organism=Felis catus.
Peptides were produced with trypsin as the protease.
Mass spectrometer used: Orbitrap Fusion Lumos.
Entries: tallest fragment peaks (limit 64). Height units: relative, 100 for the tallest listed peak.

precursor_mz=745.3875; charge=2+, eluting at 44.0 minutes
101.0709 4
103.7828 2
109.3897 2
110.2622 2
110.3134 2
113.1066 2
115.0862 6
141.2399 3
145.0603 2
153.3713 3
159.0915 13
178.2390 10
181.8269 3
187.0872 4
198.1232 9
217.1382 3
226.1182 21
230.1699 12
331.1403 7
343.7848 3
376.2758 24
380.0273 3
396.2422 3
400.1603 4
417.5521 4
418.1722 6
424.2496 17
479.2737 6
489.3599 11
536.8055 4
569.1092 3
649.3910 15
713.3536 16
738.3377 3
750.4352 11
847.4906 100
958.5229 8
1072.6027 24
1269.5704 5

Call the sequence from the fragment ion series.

The precursor is at m/z 745.3875, its charge is 2+, and its neutral mass is 1488.760 Da.

The y-ion series, read from the C-terminus, with a start of 19.018 (water plus a proton):
y1 376.2758: +357.2580 = K(+229.16)
y2 489.3599: +113.0841 = L/I
y3 649.3910: +160.0311 = C(+57.02)
y4 750.4352: +101.0442 = T
y5 847.4906: +97.0554 = P
y7 1072.6027: +225.1121 = a gap, perhaps P + Q
Subtracting the last y ion from MH+: 417.17 = a gap of unknown composition

Starting from a proton (1.007), the b series reads from the N-terminus:
b2 145.0603: +144.0530 = a gap, perhaps G + S
b3 331.1403: +186.0800 = W
b4 418.1722: +87.0319 = S

Sequence with mass gaps: [144.0530 Da]WS[225.1121 Da]PTC[+57.0215]LK[+229.1629]. Mass does not tell L from I, so L stands for either.

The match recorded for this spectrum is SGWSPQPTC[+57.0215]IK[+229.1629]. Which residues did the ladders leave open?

144.0530 Da is SG, whose residues add up to 144.053.
225.1121 Da is PQ, whose residues add up to 225.111.
The peptide's calculated mass is 1488.760 Da.

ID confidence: 0.99
Fragment ions: 847.4906 = y5, 376.2758 = y1, 1072.6027 = y7, 226.1182 = int. PQ, 424.2496 = y5++, 649.3910 = y3, 159.0915 = imm(W), 230.1699 = whole tag, 489.3599 = y2, 750.4352 = y4, 198.1232 = int. PQ-CO, 958.5229 = y6-NH3, 331.1403 = b3, 479.2737 = y6-H2O++, 418.1722 = b4, 400.1603 = b4-H2O, 536.8055 = y7++, 101.0709 = imm(Q), 145.0603 = b2